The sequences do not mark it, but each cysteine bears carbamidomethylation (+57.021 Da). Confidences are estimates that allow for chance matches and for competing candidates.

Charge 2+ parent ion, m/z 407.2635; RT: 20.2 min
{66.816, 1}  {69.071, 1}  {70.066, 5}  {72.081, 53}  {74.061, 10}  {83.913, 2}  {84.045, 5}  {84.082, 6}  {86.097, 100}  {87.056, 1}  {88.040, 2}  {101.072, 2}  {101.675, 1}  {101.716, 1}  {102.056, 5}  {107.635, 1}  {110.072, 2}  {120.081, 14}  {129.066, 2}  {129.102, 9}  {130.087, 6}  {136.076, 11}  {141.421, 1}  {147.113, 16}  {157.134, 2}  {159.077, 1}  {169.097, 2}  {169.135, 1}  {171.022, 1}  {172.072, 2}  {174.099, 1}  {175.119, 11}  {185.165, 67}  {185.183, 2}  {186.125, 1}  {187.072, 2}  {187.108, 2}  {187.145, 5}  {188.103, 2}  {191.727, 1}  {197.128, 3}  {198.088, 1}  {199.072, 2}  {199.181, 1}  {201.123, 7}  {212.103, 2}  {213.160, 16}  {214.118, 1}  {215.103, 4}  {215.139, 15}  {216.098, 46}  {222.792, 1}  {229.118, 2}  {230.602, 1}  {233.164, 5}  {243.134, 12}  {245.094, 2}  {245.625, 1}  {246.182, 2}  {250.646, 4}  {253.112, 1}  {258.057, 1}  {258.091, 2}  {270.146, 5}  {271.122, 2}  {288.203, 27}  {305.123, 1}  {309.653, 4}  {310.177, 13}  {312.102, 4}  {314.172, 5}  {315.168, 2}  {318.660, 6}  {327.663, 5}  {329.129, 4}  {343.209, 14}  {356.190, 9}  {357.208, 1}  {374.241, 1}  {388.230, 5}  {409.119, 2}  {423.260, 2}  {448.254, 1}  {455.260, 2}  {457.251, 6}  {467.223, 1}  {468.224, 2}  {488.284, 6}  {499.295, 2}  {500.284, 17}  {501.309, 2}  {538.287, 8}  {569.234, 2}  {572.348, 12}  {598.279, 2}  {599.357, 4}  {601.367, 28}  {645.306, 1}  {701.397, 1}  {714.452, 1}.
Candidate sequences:
- VILNQVK 99%
Monoisotopic mass: 812.5120 Da; Matched intensity: 46%; Backbone bonds with an ion: 6 of 6; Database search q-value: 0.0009; Taxon: Psylliodes chrysocephalus; Measured neutral mass: 812.512 Da
Matched peaks: 72.081 is immonium V | 84.045 is immonium Q-NH3 | 84.082 is immonium K-NH3 | 86.097 is immonium L/I | 87.056 is immonium N | 101.072 is immonium Q | 129.102 is y1-H2O | 130.087 is y1-NH3 | 147.113 is y1 | 185.165 is a2 | 213.160 is b2 | 246.182 is y2 | 374.241 is y3 | 423.260 is b4-NH3 | 455.260 is int. LNQV | 488.284 is y4 | 601.367 is y5 | 714.452 is y6

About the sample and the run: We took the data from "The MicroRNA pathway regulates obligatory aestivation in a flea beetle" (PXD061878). Source organism: Psylliodes chrysocephalus. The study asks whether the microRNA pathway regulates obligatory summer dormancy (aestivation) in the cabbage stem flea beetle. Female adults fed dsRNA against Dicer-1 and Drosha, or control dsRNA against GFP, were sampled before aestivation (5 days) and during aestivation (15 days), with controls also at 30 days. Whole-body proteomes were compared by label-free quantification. The sample: material: whole body, adult females (pool of 4). The proteins underwent trypsin digestion. Instrument: Q Exactive, HCD.